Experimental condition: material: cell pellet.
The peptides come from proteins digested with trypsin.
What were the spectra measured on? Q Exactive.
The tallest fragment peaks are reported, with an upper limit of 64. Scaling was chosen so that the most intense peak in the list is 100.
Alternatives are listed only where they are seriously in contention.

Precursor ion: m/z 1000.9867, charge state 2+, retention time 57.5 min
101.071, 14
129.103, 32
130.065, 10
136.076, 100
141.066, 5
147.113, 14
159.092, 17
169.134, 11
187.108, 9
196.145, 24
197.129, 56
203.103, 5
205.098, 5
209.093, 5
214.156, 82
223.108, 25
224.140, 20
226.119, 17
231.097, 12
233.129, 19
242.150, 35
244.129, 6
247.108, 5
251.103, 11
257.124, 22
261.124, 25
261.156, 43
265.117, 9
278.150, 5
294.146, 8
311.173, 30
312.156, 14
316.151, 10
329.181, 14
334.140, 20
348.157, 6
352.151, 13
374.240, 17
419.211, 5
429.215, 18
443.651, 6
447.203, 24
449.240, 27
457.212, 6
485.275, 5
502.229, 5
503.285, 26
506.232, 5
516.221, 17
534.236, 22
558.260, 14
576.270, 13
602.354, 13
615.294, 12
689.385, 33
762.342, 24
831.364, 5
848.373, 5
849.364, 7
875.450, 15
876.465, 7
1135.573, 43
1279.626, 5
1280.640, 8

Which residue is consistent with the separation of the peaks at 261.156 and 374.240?
Delta = 113.084; match: leucine or isoleucine (L/I) (residue mass 113.084).

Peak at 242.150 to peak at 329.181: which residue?
Gap 87.031: serine (S), residue mass 87.032.

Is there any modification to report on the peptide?
The answer is no.

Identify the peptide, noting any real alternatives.
QLSYTEGSPYWSVEINK, 99%

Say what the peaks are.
{"y(1)": 147.113, "y(2)": 261.156, "y(3)": 374.240, "y(4)": 503.285, "y(5)": 602.354, "y(6)": 689.385, "y(7)": 875.450, "y(9)": 1135.573, "y(11)": 1279.626, "b(2)": 242.150, "b(3)": 329.181, "y(1)-H2O": 129.103, "y(2)-NH3": 244.129, "y(4)-H2O": 485.275, "b(2)-H2O": 224.140, "b(3)-H2O": 311.173, "b(3)-NH3": 312.156, "b(5)-NH3": 576.270, "b(7)-NH3": 762.342, "b(8)-H2O": 848.373, "b(8)-NH3": 849.364, "a(1)": 101.071, "a(2)": 214.156, "internal-SV": 187.108, "internal-TE-CO": 203.103, "internal-SY-CO": 223.108, "internal-TE": 231.097, "internal-PY-CO": 233.129, "internal-YT-H2O": 247.108, "internal-SY": 251.103, "internal-PY": 261.124, "internal-YT": 265.117, "internal-SVE": 316.151, "internal-SYT-H2O": 334.140, "internal-SPY": 348.157, "internal-SYT": 352.151, "internal-PYW": 447.203, "internal-WSVE": 502.229, "internal-SPYW": 534.236, "Imm-Y": 136.076, "Imm-W": 159.092, "y(11) 13C": 1280.640}

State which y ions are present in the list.
y1, y2, y3, y4, y5, y6, y7, y9 and y11.

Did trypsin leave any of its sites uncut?
No site was missed.

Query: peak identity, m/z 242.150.
m/z 242.150 is b(2): the first 2 residues (QL), charge 1+.

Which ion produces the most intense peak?
Identity of m/z 136.076: Imm-Y - the immonium ion of tyrosine.